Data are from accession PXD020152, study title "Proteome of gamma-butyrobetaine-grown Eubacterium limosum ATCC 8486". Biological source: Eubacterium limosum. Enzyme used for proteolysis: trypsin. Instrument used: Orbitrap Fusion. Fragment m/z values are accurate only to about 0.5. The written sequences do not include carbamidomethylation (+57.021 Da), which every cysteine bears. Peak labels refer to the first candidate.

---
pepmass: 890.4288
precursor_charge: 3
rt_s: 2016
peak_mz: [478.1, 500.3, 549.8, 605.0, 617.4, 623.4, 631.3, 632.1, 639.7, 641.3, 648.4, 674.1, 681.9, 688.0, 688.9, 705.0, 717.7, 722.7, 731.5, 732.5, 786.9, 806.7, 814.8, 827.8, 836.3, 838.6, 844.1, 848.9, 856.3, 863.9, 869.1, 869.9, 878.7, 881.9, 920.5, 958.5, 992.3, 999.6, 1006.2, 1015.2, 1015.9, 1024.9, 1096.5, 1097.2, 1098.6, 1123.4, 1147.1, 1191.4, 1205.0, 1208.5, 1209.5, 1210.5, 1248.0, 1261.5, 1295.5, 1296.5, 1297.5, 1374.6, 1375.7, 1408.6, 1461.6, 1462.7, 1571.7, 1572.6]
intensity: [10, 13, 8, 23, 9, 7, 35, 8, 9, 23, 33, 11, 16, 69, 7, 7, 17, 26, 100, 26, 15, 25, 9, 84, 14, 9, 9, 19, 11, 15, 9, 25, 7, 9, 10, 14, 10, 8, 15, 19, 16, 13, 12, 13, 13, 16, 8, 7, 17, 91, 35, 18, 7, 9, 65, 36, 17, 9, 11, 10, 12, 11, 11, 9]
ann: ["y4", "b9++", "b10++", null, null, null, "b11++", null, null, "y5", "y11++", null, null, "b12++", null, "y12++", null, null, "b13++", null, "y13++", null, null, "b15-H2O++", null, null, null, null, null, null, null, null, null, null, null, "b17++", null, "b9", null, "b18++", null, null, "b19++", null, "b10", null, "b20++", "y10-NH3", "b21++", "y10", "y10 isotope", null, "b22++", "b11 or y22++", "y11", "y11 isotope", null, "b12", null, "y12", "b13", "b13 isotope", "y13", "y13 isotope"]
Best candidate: M[Oxidation]HSFNPVGLVYLSPNNEIYTDSR, secure
Elemental formula: C118H177N31O38S; Precursor error: +2.0 ppm; Intensity explained: 64%; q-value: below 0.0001; Precursor neutral mass: 2668.265 Da